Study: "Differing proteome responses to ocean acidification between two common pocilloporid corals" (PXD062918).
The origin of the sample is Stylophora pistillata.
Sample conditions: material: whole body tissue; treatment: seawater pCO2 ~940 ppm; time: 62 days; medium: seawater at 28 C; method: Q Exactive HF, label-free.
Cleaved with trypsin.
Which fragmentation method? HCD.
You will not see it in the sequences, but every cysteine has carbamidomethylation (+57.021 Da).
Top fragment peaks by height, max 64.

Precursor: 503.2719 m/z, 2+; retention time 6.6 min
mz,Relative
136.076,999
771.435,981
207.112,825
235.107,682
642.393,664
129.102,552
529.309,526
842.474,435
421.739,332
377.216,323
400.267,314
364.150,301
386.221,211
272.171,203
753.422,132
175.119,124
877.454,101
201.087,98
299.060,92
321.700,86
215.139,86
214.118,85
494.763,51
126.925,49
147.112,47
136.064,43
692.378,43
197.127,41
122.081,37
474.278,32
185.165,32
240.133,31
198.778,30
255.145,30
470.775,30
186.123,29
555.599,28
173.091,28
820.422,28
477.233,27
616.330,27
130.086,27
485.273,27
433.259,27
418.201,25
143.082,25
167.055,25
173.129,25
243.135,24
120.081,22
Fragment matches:
ion	m/z
y1 +R	175.119
y2 +P	272.171
y3 +K	400.267
y4 +E	529.309
y5 +I	642.393
y5++	321.700
y6 +E	771.435
y6++	386.221
y7 +A	842.474
y7++	421.739
b2 +YA	235.107
b3 +E	364.150
b4 +I	477.233
y2-NH3	255.145
y6-H2O	753.422
y6-H2O++	377.216
a2	207.112
prec-NH3++	494.763
int AE-CO	173.091
int AE	201.087
int EI-CO	215.139
int EI	243.135
immonium Y	136.076
Shortlist:
- YAEIEKPR [99%]
Mods: none
Mass error: +0.2 ppm
Bonds covered: 7 of 7
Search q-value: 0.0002
Protein: Uncharacterized protein (AWC38_SpisGene6081, A0A2B4SL67)
Position in protein: 96-103
Precursor neutral mass: 1004.529 Da
Order not shown by the fragments: none